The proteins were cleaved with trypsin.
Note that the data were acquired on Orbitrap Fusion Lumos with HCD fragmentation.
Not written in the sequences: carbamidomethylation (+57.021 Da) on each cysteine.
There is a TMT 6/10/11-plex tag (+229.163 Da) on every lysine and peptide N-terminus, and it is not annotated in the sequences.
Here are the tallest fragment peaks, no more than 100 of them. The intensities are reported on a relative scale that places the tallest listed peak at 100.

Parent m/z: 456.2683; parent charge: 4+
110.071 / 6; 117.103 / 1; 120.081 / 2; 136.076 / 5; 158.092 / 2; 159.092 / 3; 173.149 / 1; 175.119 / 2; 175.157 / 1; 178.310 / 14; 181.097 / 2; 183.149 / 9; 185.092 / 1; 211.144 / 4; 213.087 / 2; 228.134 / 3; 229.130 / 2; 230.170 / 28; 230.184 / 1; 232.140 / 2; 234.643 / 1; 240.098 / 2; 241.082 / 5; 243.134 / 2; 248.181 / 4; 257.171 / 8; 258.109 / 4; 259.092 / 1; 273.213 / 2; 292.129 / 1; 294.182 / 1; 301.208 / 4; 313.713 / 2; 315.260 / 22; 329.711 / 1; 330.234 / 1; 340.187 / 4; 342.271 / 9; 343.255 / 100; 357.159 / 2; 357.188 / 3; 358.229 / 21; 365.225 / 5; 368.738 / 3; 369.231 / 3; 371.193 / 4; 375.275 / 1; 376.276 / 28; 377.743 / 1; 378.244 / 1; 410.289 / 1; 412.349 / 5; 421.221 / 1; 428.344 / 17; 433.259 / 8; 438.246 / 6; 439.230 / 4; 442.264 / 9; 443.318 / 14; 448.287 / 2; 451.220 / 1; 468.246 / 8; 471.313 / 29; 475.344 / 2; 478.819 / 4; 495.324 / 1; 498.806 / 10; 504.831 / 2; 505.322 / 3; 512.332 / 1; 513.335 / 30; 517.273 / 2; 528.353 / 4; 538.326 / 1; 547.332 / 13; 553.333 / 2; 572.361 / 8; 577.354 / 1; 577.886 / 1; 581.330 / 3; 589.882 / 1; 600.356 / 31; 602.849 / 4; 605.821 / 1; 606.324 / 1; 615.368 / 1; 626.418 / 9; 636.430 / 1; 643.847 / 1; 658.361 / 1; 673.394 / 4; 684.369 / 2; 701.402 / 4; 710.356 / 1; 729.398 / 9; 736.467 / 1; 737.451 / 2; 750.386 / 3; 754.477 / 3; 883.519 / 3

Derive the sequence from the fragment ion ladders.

The neutral mass of the precursor (m/z 456.2683, 4+) is 1821.044 Da.

y series | from C-terminus | start H2O + H+ (19.018):
y1 376.276: +357.258 = K(+229.16)
y2 513.335: +137.059 = H
y3 626.418: +113.083 = L/I
y4 754.477: +128.059 = Q
y5 883.519: +129.042 = E
The whole peptide (MH+) lies 938.53 above the last y ion, matching unidentified residues

b series, N-terminal end first, starting from the mass of a proton (1.007):
b1 301.208: +300.201 = A with the terminal +229.16
b2 358.229: +57.021 = G
b3 471.313: +113.084 = L/I
b4 600.356: +129.043 = E
b5 729.398: +129.042 = E

Joining the ladders at b 729.398 and y 883.519: 210.14 = a gap, perhaps L/I + P

Sequence with mass gaps: AGLEE[210.14]EQLHK. Mass does not tell L from I, so L stands for either.

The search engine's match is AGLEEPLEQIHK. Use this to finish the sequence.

- PL: calculated 210.137, observed 210.14
Whole peptide: calculated 1821.040 Da, measured 1821.044.

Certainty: very strong
Matched peaks:
  110.071 imm. H
  183.149 int(PL-CO)
  211.144 int(PL)
  230.170 cleaved tag
  240.098 int(EQ-H2O)
  241.082 int(EE-H2O)
  243.134 int(LE)
  257.171 y2++
  258.109 int(EQ)
  259.092 int(EE)
  273.213 a1+
  301.208 b1+
  313.713 y3++
  330.234 a2+
  340.187 int(EPL)
  358.229 b2+
  365.225 y7+++
  369.231 y4-NH3++
  371.193 int(LEQ)
  376.276 y1+
  377.743 y4++
  433.259 y5-H2O++
  442.264 y5++
  443.318 a3+
  468.246 int(PLEQ)
  471.313 b3+
  495.324 y2-H2O+
  498.806 y6++
  513.335 y2+
  538.326 y7-H2O++
  547.332 y7++
  572.361 a4+
  581.330 int(PLEQI)
  600.356 b4+
  602.849 y8-H2O++
  626.418 y3+
  701.402 a5+
  729.398 b5+
  736.467 y4-H2O+
  737.451 y4-NH3+
  754.477 y4+
  883.519 y5+